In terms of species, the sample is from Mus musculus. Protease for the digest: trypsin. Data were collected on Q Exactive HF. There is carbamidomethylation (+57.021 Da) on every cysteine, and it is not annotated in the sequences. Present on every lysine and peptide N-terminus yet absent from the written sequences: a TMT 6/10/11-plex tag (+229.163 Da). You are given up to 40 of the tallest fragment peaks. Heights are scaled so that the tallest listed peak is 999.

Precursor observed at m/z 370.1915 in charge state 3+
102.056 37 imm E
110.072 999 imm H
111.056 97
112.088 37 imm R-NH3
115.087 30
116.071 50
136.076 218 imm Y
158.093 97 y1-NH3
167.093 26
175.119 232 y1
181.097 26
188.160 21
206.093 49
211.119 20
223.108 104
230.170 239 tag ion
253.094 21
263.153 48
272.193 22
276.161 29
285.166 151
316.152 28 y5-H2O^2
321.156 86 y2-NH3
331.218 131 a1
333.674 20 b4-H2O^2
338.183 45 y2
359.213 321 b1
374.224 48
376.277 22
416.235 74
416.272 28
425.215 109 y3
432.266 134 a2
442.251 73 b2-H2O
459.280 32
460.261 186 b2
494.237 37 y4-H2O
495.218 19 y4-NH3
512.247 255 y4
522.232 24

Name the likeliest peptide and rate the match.
ETHSSYR (confidence 99%)

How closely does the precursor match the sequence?
Theoretical m/z 370.1910; mass error +1.3 ppm.